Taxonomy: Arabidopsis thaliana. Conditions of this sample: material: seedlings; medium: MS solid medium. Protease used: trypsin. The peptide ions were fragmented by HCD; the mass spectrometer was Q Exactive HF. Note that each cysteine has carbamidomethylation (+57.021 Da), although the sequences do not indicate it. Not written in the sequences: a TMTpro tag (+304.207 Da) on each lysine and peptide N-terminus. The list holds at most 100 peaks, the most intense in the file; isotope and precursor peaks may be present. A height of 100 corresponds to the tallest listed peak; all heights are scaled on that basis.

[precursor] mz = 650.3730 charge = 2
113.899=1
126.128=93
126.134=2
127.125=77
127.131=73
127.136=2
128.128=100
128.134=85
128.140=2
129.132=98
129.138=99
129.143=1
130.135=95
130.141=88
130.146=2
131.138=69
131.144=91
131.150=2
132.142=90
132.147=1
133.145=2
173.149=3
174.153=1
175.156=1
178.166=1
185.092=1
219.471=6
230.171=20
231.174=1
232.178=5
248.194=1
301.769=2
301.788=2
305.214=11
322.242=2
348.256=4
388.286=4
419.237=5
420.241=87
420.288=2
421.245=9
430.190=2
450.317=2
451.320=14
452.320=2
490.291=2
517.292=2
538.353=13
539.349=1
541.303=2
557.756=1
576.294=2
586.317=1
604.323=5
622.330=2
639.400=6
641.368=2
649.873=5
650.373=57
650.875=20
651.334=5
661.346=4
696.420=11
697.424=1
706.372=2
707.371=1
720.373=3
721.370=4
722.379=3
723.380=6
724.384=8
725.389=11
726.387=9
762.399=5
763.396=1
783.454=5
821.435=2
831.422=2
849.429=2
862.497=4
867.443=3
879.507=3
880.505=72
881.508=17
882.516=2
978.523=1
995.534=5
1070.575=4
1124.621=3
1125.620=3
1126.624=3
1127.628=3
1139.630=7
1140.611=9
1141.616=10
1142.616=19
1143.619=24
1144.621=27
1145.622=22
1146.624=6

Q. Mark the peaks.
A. 451.32 (y1) | 538.35 (y2) | 639.40 (y3) | 696.42 (y4) | 783.45 (y5) | 880.51 (y6) | 420.24 (b1) | 517.29 (b2) | 604.32 (b3) | 661.35 (b4) | 762.40 (b5) | 849.43 (b6) | 862.50 (y6-H2O) | 586.32 (b3-H2O) | 831.42 (b6-H2O) | 821.44 (a6) | 641.37 (p-H2O++) | 650.37 (p++) | 185.09 (PS internal) | 305.21 (tag ion) | 126.13 (tag reporter) | 126.13 (tag reporter) | 127.13 (tag reporter) | 127.13 (tag reporter) | 127.14 (tag reporter) | 128.13 (tag reporter) | 128.13 (tag reporter) | 128.14 (tag reporter) | 129.13 (tag reporter) | 129.14 (tag reporter) | 129.14 (tag reporter) | 130.14 (tag reporter) | 130.14 (tag reporter) | 130.15 (tag reporter) | 131.14 (tag reporter) | 131.14 (tag reporter) | 131.15 (tag reporter) | 132.14 (tag reporter) | 132.15 (tag reporter) | 133.15 (tag reporter) | 421.25 (b1 isotope) | 452.32 (y1 isotope) | 650.88 (p++ isotope) | 697.42 (y4 isotope) | 763.40 (b5 isotope) | 881.51 (y6 isotope) | 882.52 (y6 2nd isotope)

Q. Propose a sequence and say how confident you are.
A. DPSGTSK
P(correct): 99%